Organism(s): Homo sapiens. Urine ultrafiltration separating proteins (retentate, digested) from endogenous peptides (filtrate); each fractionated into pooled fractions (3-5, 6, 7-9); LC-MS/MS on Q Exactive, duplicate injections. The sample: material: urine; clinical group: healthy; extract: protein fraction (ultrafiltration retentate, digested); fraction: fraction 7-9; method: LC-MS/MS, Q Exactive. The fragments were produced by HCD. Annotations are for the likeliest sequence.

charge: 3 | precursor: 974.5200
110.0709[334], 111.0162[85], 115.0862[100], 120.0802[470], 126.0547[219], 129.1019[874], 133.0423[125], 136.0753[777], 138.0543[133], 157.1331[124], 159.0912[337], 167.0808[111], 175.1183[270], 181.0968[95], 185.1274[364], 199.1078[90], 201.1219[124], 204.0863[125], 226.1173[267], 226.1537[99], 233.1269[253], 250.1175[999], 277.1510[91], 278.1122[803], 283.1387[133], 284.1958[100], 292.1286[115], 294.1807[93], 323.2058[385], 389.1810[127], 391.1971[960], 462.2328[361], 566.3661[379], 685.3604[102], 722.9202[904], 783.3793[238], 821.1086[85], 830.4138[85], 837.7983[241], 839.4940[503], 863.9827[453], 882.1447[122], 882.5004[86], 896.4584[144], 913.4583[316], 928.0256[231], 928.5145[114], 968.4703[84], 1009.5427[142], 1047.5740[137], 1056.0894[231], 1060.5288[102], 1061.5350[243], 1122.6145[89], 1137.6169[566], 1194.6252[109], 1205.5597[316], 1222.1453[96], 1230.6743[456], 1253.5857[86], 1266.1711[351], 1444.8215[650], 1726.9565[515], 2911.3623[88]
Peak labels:
175.1183: y1 +R
783.3793: y6
896.4584: y7 +I
1009.5427: y8 +L
1122.6145: y9 +L
1444.8215: y12 +PPK
722.9202: y12^2
1726.9565: y15 +PGQ
863.9827: y15^2
928.0256: y16^2 +K
1056.0894: y18^2 +QQ
1137.6169: y19^2 +Y
1230.6743: y20^2 +W
1266.1711: y21^2 +A
882.1447: y22^3 +L
278.1122: b2 +NY
391.1971: b3 +L
462.2328: b4 +A
1047.5740: y18-17^2
1222.1453: y20-17^2
250.1175: a2
157.1331: internal LA-28
185.1274: internal LA
226.1173: internal QP
226.1537: internal KP
277.1510: internal YL
283.1387: internal PGQ
292.1286: internal YQ
323.2058: internal PPK
136.0753: Y immonium
159.0912: W immonium
Proposed peptides:
  NYLAWYQQKPGQPPKLLIYWASTR (near certain)
Source protein: Immunoglobulin kappa variable 4-1 (IGKV4-1, P06312)
Location: 57-80
Observed mass: 2920.538 Da